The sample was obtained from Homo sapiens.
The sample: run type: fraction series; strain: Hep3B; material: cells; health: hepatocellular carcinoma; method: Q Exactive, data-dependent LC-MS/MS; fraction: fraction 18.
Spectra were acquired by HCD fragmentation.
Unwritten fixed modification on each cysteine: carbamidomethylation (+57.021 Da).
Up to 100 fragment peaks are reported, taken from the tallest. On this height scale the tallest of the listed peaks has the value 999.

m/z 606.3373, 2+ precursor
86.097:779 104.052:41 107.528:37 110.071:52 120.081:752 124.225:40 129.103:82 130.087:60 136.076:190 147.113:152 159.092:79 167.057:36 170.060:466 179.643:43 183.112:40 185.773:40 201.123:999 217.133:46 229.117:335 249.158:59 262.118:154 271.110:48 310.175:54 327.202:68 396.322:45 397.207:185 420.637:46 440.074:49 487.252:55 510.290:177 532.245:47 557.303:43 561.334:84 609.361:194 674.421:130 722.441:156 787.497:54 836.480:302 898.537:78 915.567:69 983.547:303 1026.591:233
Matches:
1. DLFNLVLSYK, 0.99
Mods: none; Calculated monoisotopic mass: 1210.6598 Da; Bonds covered: 8 of 9; Source protein: Protrudin (ZFYVE27, Q5T4F4); Location: 36-45; Protein's organism: Homo sapiens
Fragment assignments:
  86.097 imm L/I
  120.081 imm F
  129.103 y(1)-H2O
  130.087 y(1)-NH3
  136.076 imm Y
  147.113 y(1)
  201.123 a(2)
  229.117 b(2)
  262.118 internal-FN
  310.175 y(2)
  327.202 internal-NLV
  397.207 y(3)
  510.290 y(4)
  609.361 y(5)
  722.441 y(6)
  836.480 y(7)
  983.547 y(8)